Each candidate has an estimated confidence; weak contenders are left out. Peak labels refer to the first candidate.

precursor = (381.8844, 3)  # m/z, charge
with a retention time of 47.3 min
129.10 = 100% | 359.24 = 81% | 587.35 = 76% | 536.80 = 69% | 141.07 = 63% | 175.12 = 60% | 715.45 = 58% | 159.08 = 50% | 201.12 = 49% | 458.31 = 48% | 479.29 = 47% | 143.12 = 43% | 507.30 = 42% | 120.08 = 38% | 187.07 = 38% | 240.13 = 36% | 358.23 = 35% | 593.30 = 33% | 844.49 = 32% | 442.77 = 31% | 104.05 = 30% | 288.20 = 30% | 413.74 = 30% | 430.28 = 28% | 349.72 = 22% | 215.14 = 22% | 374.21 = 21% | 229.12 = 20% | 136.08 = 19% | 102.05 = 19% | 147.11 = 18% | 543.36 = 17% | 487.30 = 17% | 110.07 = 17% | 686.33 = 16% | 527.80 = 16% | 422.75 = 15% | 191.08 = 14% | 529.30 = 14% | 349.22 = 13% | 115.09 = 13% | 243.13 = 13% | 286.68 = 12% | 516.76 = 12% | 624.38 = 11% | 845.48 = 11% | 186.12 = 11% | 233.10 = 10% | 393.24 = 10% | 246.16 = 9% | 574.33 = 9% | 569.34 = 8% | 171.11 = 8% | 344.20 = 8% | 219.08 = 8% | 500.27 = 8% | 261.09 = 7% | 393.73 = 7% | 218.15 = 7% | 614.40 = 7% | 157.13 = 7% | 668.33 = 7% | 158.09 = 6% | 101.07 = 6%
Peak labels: 175.12: y1 +R; 288.20: y2 +L; 359.24: y3 +A; 458.31: y4 +V; 587.35: y5 +E; 715.45: y6 +K; 358.23: y6²⁺; 844.49: y7 +E; 422.75: y7²⁺; 479.29: y8²⁺ +L; 536.80: y9²⁺ +D; 187.07: b2 +AD; 686.33: b6; 158.09: y1-NH3; 569.34: y5-H2O; 349.22: y6-H2O²⁺; 413.74: y7-H2O²⁺; 527.80: y9-H2O²⁺; 668.33: b6-H2O; 159.08: a2; 143.12: int(VA-CO); 171.11: int(VA); 201.12: int(DL-CO); 215.14: int(LE-CO); 229.12: int(DL); 243.13: int(LE); 500.27: int(LEKE); 102.05: immonium E
Possible identities:
  ADLEKEVALR: 0.50
  ADLEKEVAIR: 0.50
The I/L forms fit the peaks equally well.
Precursor neutral mass: 1142.631 Da

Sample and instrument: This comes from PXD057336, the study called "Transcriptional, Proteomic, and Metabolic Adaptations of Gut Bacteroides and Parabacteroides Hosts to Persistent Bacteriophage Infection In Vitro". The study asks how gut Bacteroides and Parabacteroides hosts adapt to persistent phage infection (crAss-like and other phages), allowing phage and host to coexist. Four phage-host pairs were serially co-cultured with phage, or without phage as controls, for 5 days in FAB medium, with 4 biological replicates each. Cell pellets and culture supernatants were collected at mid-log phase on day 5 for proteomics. The protease used was trypsin. Fragmentation by HCD; spectra measured on Orbitrap Exploris 480.